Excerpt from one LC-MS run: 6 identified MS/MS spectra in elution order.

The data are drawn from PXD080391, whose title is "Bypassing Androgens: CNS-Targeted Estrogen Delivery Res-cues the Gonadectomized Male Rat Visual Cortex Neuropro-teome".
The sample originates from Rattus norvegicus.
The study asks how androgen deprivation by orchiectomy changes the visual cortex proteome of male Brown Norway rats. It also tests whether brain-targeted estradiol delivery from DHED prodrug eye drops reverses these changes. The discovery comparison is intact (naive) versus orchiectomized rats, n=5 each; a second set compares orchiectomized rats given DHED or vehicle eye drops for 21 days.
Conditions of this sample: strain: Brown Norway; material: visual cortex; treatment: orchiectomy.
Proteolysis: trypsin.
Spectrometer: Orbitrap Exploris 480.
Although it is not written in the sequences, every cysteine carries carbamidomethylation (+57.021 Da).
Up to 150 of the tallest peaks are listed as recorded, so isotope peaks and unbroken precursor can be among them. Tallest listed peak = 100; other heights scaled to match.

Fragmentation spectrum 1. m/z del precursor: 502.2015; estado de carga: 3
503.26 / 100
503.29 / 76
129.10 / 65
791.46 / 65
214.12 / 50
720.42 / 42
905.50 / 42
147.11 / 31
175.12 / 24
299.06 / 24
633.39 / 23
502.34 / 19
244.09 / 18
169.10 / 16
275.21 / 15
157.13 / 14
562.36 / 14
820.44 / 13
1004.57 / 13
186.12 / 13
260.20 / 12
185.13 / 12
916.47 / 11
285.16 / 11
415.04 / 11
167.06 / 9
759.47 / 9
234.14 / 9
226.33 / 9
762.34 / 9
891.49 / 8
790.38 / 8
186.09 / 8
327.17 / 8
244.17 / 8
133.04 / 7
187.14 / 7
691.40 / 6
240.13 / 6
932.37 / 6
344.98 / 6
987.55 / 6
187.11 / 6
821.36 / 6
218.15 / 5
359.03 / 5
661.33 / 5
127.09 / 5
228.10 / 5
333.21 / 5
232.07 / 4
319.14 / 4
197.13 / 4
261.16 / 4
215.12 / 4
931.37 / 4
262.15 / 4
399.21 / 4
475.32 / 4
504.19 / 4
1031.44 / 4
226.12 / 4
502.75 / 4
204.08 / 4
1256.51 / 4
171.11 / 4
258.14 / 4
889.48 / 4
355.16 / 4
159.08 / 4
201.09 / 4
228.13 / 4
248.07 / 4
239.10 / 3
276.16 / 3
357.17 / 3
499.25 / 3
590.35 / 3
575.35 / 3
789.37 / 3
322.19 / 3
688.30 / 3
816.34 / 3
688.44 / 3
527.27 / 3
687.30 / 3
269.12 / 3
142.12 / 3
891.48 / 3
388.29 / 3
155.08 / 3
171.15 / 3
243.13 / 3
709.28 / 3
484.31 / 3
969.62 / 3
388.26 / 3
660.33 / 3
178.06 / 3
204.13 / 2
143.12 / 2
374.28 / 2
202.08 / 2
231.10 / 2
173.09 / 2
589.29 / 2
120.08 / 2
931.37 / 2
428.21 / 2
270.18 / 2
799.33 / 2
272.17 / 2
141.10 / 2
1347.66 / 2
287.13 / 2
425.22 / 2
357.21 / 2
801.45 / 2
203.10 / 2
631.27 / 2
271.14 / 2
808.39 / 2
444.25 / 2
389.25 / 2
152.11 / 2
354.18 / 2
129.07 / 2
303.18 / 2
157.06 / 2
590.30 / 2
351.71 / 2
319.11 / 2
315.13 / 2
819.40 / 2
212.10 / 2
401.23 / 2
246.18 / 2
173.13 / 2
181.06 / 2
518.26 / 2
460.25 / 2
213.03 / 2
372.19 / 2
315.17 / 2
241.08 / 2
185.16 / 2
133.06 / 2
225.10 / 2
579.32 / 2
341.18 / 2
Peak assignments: 175.12 -> y1 +R, 262.15 -> y2 +S, 399.21 -> y3 +H, 527.27 -> y4 +Q, 687.30 -> y5 +C, 816.34 -> y6 +E, 931.37 -> y7 +D, 232.07 -> b2 +AC, 204.08 -> a2, 133.04 -> immonium C(cam)
Top candidate: ACQDVDECQHSR (highly likely)
Mods: only the fixed ones | Formula: C56H89N21O24S2
Likely co-fragmented peptide: VNASASSLKK (2+), giving 147.11 -> y1, 214.12 -> b2, 275.21 -> y2, 285.16 -> b3, 372.19 -> b4, 388.29 -> y3, 475.32 -> y4, 562.36 -> y5, 633.39 -> y6, 720.42 -> y7, 791.46 -> y8, 905.50 -> y9

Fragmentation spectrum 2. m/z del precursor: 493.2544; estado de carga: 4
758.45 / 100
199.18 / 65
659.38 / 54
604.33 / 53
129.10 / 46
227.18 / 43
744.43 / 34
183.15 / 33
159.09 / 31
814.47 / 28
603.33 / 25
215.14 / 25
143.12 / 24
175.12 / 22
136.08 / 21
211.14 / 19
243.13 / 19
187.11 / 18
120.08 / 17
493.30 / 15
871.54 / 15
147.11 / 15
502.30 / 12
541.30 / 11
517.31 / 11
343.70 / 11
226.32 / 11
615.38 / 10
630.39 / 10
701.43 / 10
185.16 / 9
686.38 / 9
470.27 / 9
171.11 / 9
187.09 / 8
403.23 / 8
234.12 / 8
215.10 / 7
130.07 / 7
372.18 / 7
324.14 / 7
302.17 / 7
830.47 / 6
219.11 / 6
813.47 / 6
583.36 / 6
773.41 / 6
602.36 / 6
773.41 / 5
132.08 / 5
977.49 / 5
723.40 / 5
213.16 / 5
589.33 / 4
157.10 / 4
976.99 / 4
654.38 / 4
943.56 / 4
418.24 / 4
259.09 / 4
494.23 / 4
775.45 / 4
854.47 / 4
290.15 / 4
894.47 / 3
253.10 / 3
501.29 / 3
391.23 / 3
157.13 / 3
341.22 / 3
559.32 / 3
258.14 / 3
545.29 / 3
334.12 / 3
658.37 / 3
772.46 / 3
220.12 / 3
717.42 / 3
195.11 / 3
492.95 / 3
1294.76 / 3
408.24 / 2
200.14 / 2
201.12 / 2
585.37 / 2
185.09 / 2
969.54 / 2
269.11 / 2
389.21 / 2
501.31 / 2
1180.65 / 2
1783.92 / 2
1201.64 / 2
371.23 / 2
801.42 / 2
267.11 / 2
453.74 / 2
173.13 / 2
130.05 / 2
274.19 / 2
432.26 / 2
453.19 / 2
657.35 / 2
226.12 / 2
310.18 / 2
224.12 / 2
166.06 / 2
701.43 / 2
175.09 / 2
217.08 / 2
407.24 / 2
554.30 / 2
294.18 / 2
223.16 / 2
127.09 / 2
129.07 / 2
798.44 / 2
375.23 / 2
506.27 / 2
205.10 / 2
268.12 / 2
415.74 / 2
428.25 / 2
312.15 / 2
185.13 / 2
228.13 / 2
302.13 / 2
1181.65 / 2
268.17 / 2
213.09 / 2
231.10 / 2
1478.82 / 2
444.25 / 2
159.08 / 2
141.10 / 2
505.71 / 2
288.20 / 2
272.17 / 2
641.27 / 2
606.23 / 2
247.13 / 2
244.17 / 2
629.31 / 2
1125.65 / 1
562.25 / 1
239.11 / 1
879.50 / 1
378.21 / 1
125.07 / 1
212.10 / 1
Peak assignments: 147.11 -> y1 +K, 418.24 -> y3 +RD, 517.31 -> y4 +V, 630.39 -> y5 +L, 701.43 -> y6 +A, 830.47 -> y7 +E, 415.74 -> y7++, 943.56 -> y8 +L, 1201.64 -> y10 +EE, 1783.92 -> y15, 324.14 -> b2 +WH, 453.19 -> b3 +E, 641.27 -> b5 +ST, 129.10 -> y1-H2O, 505.71 -> b8-NH3++, 562.25 -> b9-NH3++, 159.09 -> immonium W
Top candidate: WHESTKEELEALVRDK (highly likely)
Mods: none | Formula: C86H136N24O29
Likely co-fragmented peptide: AVPLPMTVR (2+), giving 171.11 -> b2, 175.12 -> y1, 268.17 -> b3, 274.19 -> y2, 375.23 -> y3, 506.27 -> y4, 603.33 -> y5, 813.47 -> y7

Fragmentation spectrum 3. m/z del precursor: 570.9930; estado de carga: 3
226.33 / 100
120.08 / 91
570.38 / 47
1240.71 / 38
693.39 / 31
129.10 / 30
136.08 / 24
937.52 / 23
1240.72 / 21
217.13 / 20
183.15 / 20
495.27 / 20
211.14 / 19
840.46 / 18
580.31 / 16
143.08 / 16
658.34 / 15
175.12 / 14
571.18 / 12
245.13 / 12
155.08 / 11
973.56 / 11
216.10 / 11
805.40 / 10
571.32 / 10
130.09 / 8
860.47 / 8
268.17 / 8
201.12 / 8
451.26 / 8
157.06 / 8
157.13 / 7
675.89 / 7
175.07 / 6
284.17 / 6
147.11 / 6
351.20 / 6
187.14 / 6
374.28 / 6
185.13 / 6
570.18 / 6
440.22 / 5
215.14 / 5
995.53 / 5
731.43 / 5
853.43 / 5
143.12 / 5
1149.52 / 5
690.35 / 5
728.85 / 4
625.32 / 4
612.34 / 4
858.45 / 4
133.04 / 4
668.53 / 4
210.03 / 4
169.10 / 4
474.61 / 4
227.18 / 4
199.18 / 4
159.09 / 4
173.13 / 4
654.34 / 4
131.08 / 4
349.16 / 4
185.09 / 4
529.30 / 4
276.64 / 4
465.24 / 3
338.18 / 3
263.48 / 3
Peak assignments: 147.11 -> y1 +K, 374.28 -> y3 +KV, 731.43 -> y6 +DLE, 860.47 -> y7 +E, 973.56 -> y8 +L, 1240.71 -> y11 +PGI, 143.08 -> b2 +AA, 129.10 -> y1-H2O, 130.09 -> y1-NH3, 675.89 -> y12-H2O++
Top candidate: AAISQPGILEDLEKVK (highly likely)
Mods: none | Formula: C76H131N19O25

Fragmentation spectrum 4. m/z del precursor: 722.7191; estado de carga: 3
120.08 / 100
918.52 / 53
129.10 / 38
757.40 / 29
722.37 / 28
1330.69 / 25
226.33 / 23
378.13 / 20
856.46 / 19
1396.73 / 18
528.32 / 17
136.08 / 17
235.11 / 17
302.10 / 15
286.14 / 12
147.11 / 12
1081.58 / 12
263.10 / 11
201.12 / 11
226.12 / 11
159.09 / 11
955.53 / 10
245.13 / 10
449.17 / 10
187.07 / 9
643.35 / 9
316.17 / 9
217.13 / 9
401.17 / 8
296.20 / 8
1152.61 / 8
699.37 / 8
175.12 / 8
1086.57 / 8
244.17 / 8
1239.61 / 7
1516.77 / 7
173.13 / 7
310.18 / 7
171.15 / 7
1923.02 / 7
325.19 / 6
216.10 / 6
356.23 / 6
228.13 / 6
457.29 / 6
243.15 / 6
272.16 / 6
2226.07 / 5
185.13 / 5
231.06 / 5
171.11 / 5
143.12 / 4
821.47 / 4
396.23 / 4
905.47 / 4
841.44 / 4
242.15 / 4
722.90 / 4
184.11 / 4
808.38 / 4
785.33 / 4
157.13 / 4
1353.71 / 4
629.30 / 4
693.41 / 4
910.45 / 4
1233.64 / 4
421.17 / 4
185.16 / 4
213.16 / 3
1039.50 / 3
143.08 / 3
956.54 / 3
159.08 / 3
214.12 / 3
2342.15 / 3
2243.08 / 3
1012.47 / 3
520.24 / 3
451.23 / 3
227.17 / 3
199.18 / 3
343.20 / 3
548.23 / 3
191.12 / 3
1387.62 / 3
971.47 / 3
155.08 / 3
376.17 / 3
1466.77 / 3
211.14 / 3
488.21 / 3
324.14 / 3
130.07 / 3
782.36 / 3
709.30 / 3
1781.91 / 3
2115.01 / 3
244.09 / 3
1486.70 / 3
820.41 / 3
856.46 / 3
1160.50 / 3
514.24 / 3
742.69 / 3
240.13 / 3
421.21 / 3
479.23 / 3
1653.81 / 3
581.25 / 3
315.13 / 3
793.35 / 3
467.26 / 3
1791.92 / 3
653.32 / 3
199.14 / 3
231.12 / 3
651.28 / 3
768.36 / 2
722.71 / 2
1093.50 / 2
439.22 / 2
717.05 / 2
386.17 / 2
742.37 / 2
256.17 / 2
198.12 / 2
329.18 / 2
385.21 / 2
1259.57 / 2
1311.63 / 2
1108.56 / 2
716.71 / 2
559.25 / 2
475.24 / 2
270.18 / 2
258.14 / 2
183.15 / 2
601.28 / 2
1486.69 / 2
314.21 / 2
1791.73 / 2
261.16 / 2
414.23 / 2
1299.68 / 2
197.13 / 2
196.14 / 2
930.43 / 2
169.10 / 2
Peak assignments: 175.12 -> y1 +R, 693.41 -> y6, 821.47 -> y8 +GA, 918.52 -> y9 +P, 1081.58 -> y10 +Y, 1152.61 -> y11 +A, 1299.68 -> y12 +F, 1396.73 -> y13 +P, 820.41 -> y16++ +AGD, 1781.91 -> y18 +AA, 201.12 -> b2 +LS, 314.21 -> b3 +L, 296.20 -> b3-H2O, 173.13 -> a2, 716.71 -> precursor-H2O+++, 722.71 -> precursor+++, 214.12 -> int. AAA, 226.12 -> int. PGA, 228.13 -> int. GGL, 244.09 -> int. AGD, 256.17 -> int. LAA, 272.16 -> int. SLA, 315.13 -> int. AAGD, 316.17 -> int. PFA, 343.20 -> int. SLAA, 479.23 -> int. PFAY, 120.08 -> immonium F, 136.08 -> immonium Y, 717.05 -> precursor-H2O+++ M+1
Top candidate: LSLAAAAGDPFAYPGAGGLYKR (highly likely)
Mods: none | Formula: C100H152N26O28
Likely co-fragmented peptide: NKLQSQLLSIEKEVDEYK (3+), giving 147.11 -> y1, 243.15 -> b2, 310.18 -> y2, 356.23 -> b3, 439.22 -> y3, 653.32 -> y5, 699.37 -> b6, 782.36 -> y6, 910.45 -> y7, 1239.61 -> y10

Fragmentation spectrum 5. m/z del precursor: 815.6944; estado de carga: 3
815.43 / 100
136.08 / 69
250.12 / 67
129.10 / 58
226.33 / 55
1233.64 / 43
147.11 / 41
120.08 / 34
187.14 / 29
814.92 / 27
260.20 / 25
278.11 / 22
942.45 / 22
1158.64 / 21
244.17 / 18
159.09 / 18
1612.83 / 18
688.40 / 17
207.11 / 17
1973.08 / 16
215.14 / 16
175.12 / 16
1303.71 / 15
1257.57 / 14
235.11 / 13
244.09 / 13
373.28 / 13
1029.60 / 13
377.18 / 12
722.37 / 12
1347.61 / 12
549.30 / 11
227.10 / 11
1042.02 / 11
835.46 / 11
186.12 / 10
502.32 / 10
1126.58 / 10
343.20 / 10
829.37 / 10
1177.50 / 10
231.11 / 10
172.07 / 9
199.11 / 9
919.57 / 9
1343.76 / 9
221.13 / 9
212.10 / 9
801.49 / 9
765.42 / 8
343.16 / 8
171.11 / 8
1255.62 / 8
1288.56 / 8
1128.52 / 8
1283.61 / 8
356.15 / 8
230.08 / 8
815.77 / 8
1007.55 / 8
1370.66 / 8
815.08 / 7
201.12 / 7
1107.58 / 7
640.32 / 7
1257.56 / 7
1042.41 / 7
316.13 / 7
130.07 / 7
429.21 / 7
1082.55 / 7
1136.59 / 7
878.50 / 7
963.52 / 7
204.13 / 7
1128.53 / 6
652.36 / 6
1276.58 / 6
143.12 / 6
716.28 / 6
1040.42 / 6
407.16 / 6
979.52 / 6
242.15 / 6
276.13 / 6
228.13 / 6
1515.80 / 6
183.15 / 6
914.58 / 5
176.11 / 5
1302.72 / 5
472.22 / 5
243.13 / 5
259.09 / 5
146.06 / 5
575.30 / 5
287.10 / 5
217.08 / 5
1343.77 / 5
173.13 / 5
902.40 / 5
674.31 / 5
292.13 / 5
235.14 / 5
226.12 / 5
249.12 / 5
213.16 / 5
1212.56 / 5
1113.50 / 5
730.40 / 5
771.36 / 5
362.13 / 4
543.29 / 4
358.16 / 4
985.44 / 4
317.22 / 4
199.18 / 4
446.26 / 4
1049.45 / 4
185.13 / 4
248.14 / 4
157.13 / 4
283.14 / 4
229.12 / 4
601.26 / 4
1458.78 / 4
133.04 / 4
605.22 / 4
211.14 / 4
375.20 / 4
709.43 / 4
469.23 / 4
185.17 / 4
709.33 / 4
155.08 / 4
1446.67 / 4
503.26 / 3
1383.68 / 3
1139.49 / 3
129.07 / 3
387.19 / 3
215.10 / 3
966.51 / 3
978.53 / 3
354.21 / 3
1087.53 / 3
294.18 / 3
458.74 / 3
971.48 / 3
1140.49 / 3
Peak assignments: 147.11 -> y1 +K, 244.17 -> y2 +P, 503.26 -> y4 +MQ, 640.32 -> y5 +H, 771.36 -> y6 +M, 902.40 -> y7 +M, 1049.45 -> y8 +M[Oxidation], 1177.50 -> y9 +Q, 1276.58 -> y10 +V, 1347.61 -> y11 +A, 674.31 -> y11++, 1446.67 -> y12 +V, 278.11 -> b2 +NY, 377.18 -> b3 +V, 129.10 -> y1-H2O, 354.21 -> y3-H2O, 985.44 -> y8-CH4SO, 1113.50 -> y9-CH4SO, 1212.56 -> y10-CH4SO, 1283.61 -> y11-CH4SO, 250.12 -> a2, 343.16 -> int. VDQ, 387.19 -> int. SEVA, 407.16 -> int. DQY, 136.08 -> immonium Y
Top candidate: NYVDQYSEVAVQM[Oxidation]MMHMQPK (highly likely)
Mods: oxidation on M13 | Formula: C104H161N27O33S4
Likely co-fragmented peptide: NGDGKEDLIWEILK (2+), giving 172.07 -> b2, 260.20 -> y2, 287.10 -> b3, 373.28 -> y3, 472.22 -> b5, 502.32 -> y4, 601.26 -> b6, 688.40 -> y5, 716.28 -> b7, 801.49 -> y6, 829.37 -> b8, 942.45 -> b9, 1029.60 -> y8, 1128.53 -> b10, 1158.64 -> y9, 1257.57 -> b11, 1343.76 -> y11, 1370.66 -> b12, 1458.78 -> y12, 1515.80 -> y13

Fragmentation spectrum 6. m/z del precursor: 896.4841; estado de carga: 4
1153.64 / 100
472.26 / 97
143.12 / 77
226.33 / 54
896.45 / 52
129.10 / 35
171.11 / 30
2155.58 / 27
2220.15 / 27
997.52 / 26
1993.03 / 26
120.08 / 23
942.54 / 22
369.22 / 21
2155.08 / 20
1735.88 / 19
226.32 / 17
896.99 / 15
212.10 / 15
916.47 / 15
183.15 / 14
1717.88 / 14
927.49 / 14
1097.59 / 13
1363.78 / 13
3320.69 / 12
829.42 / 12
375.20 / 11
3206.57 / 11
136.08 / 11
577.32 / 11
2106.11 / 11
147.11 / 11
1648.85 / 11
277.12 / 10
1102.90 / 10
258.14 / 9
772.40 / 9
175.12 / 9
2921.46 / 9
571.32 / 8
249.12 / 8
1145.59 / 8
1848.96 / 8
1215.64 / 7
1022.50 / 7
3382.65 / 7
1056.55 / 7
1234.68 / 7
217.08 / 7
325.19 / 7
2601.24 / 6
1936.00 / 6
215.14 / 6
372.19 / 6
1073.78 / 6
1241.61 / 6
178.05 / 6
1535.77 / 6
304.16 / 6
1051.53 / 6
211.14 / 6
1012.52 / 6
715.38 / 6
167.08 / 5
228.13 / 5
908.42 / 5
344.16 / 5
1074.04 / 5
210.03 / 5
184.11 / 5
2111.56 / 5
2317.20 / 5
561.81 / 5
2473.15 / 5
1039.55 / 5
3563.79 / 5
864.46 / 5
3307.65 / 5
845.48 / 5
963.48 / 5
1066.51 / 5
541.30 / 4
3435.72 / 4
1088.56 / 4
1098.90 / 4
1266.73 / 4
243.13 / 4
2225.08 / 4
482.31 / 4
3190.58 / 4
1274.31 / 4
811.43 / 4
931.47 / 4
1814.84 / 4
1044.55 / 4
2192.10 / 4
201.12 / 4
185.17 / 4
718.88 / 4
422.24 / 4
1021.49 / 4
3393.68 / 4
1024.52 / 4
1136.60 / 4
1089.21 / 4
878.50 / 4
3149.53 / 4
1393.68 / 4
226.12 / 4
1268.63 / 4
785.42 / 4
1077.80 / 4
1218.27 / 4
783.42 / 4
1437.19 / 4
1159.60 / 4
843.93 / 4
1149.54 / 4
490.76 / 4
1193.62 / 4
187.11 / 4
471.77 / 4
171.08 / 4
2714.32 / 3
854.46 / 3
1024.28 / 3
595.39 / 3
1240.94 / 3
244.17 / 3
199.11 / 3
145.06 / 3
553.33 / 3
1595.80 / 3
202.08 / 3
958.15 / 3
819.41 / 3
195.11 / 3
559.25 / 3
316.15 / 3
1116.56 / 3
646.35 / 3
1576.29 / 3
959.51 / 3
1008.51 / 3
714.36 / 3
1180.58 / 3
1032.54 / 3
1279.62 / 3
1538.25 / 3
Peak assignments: 175.12 -> y1 +R, 369.22 -> y3 +PP, 482.31 -> y4 +L, 595.39 -> y5 +L, 845.48 -> y7 +SY, 942.54 -> y8 +P, 471.77 -> y8++, 1153.64 -> y10 +PN, 577.32 -> y10++, 1266.73 -> y11 +L, 1363.78 -> y12 +P, 864.46 -> y32++++, 1535.77 -> b14, 1648.85 -> b15 +L, 1735.88 -> b16 +S, 1848.96 -> b17 +I, 1936.00 -> b18 +S, 1993.03 -> b19 +G, 2106.11 -> b20 +L, 2220.15 -> b21 +N, 2317.20 -> b22 +P, 1215.64 -> b23++ +L, 1136.60 -> y10-NH3, 1039.55 -> b9-NH3, 1717.88 -> b16-H2O, 916.47 -> b17-NH3++, 959.51 -> b18-H2O++, 1044.55 -> b20-H2O++, 258.14 -> int. SGL, 325.19 -> int. LNP, 372.19 -> int. SGLN, 422.24 -> int. NPLP, 559.25 -> int. PNPSY, 120.08 -> immonium F, 136.08 -> immonium Y
Top candidate: KLLEGEETRFSTSGLSISGLNPLPNPSYLLPPR (highly likely)
Mods: none | Formula: C161H260N42O50